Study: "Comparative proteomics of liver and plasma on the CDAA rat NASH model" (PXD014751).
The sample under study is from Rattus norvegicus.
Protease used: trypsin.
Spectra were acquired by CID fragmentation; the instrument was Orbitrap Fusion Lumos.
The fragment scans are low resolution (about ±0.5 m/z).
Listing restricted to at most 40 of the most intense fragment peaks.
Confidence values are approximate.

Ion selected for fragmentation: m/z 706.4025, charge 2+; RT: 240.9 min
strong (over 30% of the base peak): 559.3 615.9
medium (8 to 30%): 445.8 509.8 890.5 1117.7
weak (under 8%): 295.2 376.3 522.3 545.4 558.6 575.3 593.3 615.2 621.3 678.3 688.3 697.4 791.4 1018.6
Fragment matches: 890.5 is b6 | 1117.7 is b8 | 1018.6 is b7 | 522.3 is y4 | 697.4 is p-H2O²⁺ | 791.4 is b5 | 295.2 is y2 | 678.3 is b4
Possible peptides: {"[TMT6plex]-ADVYLVQVLY": "probable, 90%"}
PTMs: a TMT 6/10/11-plex tag on the N-terminus
Monoisotopic mass: 1410.7962 Da
Share of listed intensity explained: 19%
Backbone bonds with an ion: 5 of 9
Taxon: Rattus norvegicus
Measured neutral mass: 1410.790 Da
Order not fixed by the main ion series: A1-Y4, L9-Y10